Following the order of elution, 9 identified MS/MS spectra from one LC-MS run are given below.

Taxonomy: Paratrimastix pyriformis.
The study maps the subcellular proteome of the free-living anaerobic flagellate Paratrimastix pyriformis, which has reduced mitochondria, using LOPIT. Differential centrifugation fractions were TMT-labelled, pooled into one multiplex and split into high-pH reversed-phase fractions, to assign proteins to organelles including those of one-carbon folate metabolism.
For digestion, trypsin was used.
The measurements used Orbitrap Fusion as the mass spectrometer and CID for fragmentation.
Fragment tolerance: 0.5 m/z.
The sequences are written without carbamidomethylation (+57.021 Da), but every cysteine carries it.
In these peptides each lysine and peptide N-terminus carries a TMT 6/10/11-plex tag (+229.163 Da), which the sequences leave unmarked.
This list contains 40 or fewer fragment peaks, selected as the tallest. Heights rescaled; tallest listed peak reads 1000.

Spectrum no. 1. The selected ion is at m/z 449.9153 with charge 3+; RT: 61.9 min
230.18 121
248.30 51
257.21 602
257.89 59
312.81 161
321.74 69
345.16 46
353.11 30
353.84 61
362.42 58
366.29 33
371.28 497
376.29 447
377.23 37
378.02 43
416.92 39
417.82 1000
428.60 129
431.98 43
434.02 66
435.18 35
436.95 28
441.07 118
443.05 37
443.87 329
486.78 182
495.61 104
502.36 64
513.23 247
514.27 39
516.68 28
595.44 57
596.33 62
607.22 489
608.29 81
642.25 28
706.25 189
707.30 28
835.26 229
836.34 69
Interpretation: DFDVEHK
Estimated confidence: 99%
Other possibilities: nothing close
Molecular formula: C55[13C]8H96N12[15N]2O18 | Monoisotopic mass: 1346.7236 Da | Precursor error: +0.3 ppm | Matched intensity: 80% | Order not fixed by the main ion series: none
Annotation: 257.21 = y2++, 321.74 = y3++, 345.16 = b1, 371.28 = y4++, 376.29 = y1, 377.23 = y1 M+1, 417.82 = b5++, 428.60 = y5++, 443.87 = p-H2O+++, 486.78 = b6++, 502.36 = y6++, 513.23 = y2, 514.27 = y2 M+1, 607.22 = b3, 608.29 = b3 M+1, 642.25 = y3, 706.25 = b4, 707.30 = b4 M+1, 835.26 = b5, 836.34 = b5 M+1

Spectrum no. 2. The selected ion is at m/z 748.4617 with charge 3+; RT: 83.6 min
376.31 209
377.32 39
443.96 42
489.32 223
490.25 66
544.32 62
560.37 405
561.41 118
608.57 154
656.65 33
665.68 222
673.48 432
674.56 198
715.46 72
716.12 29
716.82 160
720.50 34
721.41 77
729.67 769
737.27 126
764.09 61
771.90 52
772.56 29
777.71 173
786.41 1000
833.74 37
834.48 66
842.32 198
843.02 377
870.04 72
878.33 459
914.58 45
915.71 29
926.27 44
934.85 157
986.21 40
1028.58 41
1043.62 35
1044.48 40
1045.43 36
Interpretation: KVAESNQNQLLAIK
Estimated confidence: 99%
Other possibilities: nothing close
Molecular formula: C91[13C]12H178N23[15N]3O28 | Monoisotopic mass: 2242.3618 Da | Precursor error: +0.7 ppm | Matched intensity: 76% | Order not fixed by the main ion series: K1-E4, S5-N6
Annotation: 376.31 = y1, 377.32 = y1 M+1, 443.96 = b4++, 489.32 = y2, 490.25 = y2 M+1, 544.32 = b6++, 560.37 = y3, 561.41 = y3 M+1, 608.57 = b7++, 665.68 = b8++, 673.48 = y4, 674.56 = y4 M+1, 720.50 = b9-H2O++, 729.67 = b9++, 786.41 = y5 or b10++, 842.32 = b11++, 878.33 = b12++, 914.58 = y6, 915.71 = y6 M+1, 934.85 = b13++, 1028.58 = y7

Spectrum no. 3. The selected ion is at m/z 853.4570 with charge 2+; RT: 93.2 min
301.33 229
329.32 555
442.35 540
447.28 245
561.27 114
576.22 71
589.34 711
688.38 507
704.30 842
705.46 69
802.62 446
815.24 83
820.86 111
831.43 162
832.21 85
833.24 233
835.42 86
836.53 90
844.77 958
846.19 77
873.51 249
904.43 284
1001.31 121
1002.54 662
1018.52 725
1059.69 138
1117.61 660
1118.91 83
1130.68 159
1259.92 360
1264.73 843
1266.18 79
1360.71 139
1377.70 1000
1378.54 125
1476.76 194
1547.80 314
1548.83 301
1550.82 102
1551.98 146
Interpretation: VLFVNAEGAETNGR
Estimated confidence: 99%
Other possibilities: nothing close
Molecular formula: C71[13C]4H121N20[15N]O24 | Monoisotopic mass: 1704.8998 Da | Precursor error: -0.2 ppm | Matched intensity: 85% | Order not fixed by the main ion series: N12-R14
Annotation: 301.33 = a1, 329.32 = b1, 442.35 = b2, 447.28 = y4, 561.27 = a3, 576.22 = y5, 589.34 = b3, 688.38 = b4, 704.30 = y7, 705.46 = y7 M+1, 802.62 = b5, 833.24 = y8, 844.77 = p-H2O++, 873.51 = b6, 904.43 = y9, 1001.31 = y10-NH3, 1002.54 = b7, 1018.52 = y10, 1059.69 = b8, 1117.61 = y11, 1130.68 = b9, 1259.92 = b10, 1264.73 = y12, 1360.71 = b11, 1377.70 = y13, 1378.54 = y13 M+1

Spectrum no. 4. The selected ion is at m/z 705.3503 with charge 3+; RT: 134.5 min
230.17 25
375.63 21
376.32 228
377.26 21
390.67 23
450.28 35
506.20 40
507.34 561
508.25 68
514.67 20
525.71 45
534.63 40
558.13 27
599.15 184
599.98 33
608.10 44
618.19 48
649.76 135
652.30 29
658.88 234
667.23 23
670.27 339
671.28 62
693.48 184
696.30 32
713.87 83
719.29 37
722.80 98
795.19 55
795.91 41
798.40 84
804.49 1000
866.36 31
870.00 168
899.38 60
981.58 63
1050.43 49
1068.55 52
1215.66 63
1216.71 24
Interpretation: DCITFDSFTQYMK
Estimated confidence: 99%
Other possibilities: nothing close
Molecular formula: C89[13C]8H146N18[15N]2O28S2 | Monoisotopic mass: 2113.0266 Da | Precursor error: +1.2 ppm | Matched intensity: 85% | Order not fixed by the main ion series: D1-I3
Annotation: 376.32 = y1, 377.26 = y1 M+1, 450.28 = y5++, 507.34 = y2, 508.25 = y2 M+1, 599.15 = b8-H2O++, 618.19 = b3, 649.76 = b9-H2O++, 652.30 = y3-H2O, 658.88 = b9++, 670.27 = y3, 671.28 = y3 M+1, 713.87 = b10-H2O++, 719.29 = b4, 722.80 = b10++, 798.40 = y4, 804.49 = b11++, 866.36 = b5, 870.00 = b12++, 899.38 = y5, 981.58 = b6, 1050.43 = b7-H2O, 1068.55 = b7, 1215.66 = b8, 1216.71 = b8 M+1

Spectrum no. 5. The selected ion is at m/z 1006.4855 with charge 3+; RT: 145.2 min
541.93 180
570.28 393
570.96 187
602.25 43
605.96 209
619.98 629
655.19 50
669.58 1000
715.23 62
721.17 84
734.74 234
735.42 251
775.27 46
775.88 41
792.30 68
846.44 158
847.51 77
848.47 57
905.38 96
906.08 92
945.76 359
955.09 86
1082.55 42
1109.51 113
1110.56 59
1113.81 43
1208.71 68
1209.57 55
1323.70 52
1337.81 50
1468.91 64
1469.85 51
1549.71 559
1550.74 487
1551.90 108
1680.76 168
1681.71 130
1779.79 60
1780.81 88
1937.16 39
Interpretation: GWELMVHGVVMPEDVTSEYSGYFR
Estimated confidence: 99%
Other possibilities: nothing close
Molecular formula: C134[13C]4H202N31[15N]O40S2 | Monoisotopic mass: 3016.4302 Da | Precursor error: +1.5 ppm | Matched intensity: 79% | Order not fixed by the main ion series: G1-E3, P12-E13, D14-V15, T16-E18, Y19-R24
Annotation: 541.93 = b7++, 570.28 = b8++, 602.25 = b3, 619.98 = b9++, 669.58 = b10++, 715.23 = b4, 734.74 = b11++, 792.30 = y6, 846.44 = b5, 847.51 = b5 M+1, 905.38 = b14++ or y23-H2O+++, 945.76 = b6, 955.09 = b15++, 1082.55 = b7, 1109.51 = y9, 1110.56 = y9 M+1, 1113.81 = b18++, 1323.70 = y11, 1337.81 = b10, 1468.91 = b11, 1469.85 = b11 M+1, 1549.71 = y13, 1550.74 = y13 M+1, 1680.76 = y14, 1681.71 = y14 M+1, 1779.79 = y15

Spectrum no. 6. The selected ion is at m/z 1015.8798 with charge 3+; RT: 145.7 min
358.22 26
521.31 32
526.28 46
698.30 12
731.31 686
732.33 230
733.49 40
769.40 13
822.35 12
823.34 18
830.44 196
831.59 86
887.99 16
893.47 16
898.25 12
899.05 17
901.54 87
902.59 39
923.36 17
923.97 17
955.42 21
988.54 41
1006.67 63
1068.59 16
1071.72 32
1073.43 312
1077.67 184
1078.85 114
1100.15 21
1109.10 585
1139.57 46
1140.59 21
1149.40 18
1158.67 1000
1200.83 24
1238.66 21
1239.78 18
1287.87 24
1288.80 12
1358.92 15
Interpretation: QPAPAQALAPIASEAEAEGLAVPLSCVR
Estimated confidence: 99%
Other possibilities: nothing close
Molecular formula: C130[13C]4H222N35[15N]O42S | Monoisotopic mass: 3044.6168 Da | Precursor error: +0.3 ppm | Matched intensity: 52% | Order not fixed by the main ion series: P2-A3, P4-L8, P10-I11, A12-A17, G19-L20, P23-L24, S25-R28
Annotation: 358.22 = b1, 521.31 = y4, 526.28 = b3, 731.31 = y6, 732.33 = y6 M+1, 830.44 = y7, 831.59 = y7 M+1, 901.54 = y8, 902.59 = y8 M+1, 1006.67 = b8, 1071.72 = y10, 1073.43 = b20++, 1077.67 = b9, 1078.85 = b9 M+1, 1200.83 = y11, 1287.87 = b11, 1288.80 = b11 M+1

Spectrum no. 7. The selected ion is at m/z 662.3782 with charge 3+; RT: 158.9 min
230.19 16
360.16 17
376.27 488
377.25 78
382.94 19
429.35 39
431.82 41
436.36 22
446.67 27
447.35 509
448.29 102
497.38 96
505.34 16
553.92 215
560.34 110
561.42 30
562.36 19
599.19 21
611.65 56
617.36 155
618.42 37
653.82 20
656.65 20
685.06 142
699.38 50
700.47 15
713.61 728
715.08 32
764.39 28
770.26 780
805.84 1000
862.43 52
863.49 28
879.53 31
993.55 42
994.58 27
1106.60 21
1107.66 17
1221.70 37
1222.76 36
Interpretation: ENIIYMIDFGLAK
Estimated confidence: 99%
Other possibilities: nothing close
Molecular formula: C87[13C]8H151N17[15N]2O24S | Monoisotopic mass: 1984.1109 Da | Precursor error: +0.9 ppm | Matched intensity: 92% | Order not fixed by the main ion series: E1-I4
Annotation: 376.27 = y1, 377.25 = y1 M+1, 429.35 = y2-H2O, 447.35 = y2, 448.29 = y2 M+1, 553.92 = b7++, 560.34 = y3, 561.42 = y3 M+1, 617.36 = y4, 618.42 = y4 M+1, 685.06 = b9++, 699.38 = b4, 700.47 = b4 M+1, 713.61 = b10++, 764.39 = y5, 770.26 = b11++, 805.84 = b12++, 862.43 = b5, 863.49 = b5 M+1, 879.53 = y6, 993.55 = b6, 994.58 = b6 M+1, 1106.60 = b7, 1107.66 = b7 M+1, 1221.70 = b8, 1222.76 = b8 M+1

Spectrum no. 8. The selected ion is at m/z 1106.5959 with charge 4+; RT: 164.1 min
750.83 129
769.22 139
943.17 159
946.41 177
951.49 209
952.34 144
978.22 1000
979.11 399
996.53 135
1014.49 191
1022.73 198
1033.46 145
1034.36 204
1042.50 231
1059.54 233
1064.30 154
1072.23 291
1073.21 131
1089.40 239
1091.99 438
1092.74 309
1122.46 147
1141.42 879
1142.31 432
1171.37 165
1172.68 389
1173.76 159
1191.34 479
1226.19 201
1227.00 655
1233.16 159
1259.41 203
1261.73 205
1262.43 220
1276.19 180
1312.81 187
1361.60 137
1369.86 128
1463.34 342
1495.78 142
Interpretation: DVTGTENLISQLDANTAAVVVQNPTVFGHVIDM[Oxidation]APLAK
Estimated confidence: 90%
Other possibilities: nothing close
Molecular formula: C189[13C]8H322N48[15N]2O62S | Monoisotopic mass: 4422.3510 Da | Precursor error: +0.8 ppm | Matched intensity: 38% | Order not fixed by the main ion series: D1-N7, S10-T16, A17-V19, N23-K38
Annotation: 946.41 = b7, 978.22 = y16++, 1042.50 = b8-NH3 or y17++, 1059.54 = b8, 1072.23 = b19++, 1122.46 = y30+++, 1141.42 = y19++, 1171.37 = b21++, 1172.68 = b9, 1173.76 = b9 M+1, 1226.19 = y21++ or b22-H2O++, 1261.73 = y22++

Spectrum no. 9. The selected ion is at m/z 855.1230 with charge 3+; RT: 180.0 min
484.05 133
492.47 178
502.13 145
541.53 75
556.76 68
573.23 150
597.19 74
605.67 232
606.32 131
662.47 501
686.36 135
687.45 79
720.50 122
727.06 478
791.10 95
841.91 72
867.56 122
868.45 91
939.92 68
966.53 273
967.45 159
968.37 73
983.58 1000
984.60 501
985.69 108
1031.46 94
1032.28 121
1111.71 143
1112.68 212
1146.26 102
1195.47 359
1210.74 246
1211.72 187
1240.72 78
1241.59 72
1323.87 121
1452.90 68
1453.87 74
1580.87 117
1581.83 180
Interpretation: FTELFVDELEQPAELADLVR
Estimated confidence: 99%
Other possibilities: nothing close
Molecular formula: C114[13C]4H184N25[15N]O37 | Monoisotopic mass: 2562.3420 Da | Precursor error: +2.0 ppm | Matched intensity: 78% | Order not fixed by the main ion series: F1-L4, P12-E14, D17-V19
Annotation: 492.47 = y9++, 502.13 = y4, 541.53 = b7++, 556.76 = y10++, 573.23 = y5, 662.47 = b9++, 686.36 = y6, 687.45 = y6 M+1, 720.50 = b4, 727.06 = b10++, 867.56 = b5, 939.92 = b14++, 966.53 = b6, 967.45 = b6 M+1, 983.58 = y9, 984.60 = y9 M+1, 1031.46 = b16++, 1111.71 = y10, 1195.47 = b19++, 1210.74 = b8, 1211.72 = b8 M+1, 1240.72 = y11, 1241.59 = y11 M+1, 1323.87 = b9, 1452.90 = b10, 1453.87 = b10 M+1, 1580.87 = b11